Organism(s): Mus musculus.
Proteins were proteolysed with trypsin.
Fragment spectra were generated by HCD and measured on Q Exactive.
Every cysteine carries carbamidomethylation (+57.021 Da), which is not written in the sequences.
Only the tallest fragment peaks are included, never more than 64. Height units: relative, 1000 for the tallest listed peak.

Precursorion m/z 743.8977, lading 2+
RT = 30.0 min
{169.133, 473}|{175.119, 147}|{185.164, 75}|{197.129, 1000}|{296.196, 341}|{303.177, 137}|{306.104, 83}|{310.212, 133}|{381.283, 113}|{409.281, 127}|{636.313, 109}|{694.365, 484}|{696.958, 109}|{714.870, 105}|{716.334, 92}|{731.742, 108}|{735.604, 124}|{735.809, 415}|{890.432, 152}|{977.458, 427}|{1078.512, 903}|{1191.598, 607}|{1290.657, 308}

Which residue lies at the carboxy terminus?
Arginine (R)

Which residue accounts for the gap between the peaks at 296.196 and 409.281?
The residue matching the gap of 113.085 is leucine or isoleucine (L/I), residue mass 113.084.

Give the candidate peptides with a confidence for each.
VPVITSSK[GG]EEQR (prob. 0.99)

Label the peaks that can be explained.
169.13 → a2+
175.12 → y1+
197.13 → b2+
296.20 → b3+
303.18 → y2+
310.21 → internal-PVI
381.28 → a4+
409.28 → b4+
694.37 → y11++
890.43 → y6+
977.46 → y7+
1078.51 → y8+
1191.60 → y9+
1290.66 → y10+

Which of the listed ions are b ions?
b2, b3 and b4.

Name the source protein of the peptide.
BTB/POZ domain-containing adapter for CUL3-mediated RhoA degradation protein 3 (Kctd10, Q922M3), residues 140 to 151.

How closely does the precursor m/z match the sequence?
The calculated m/z comes out at 743.8966, for an error of +1.4 ppm.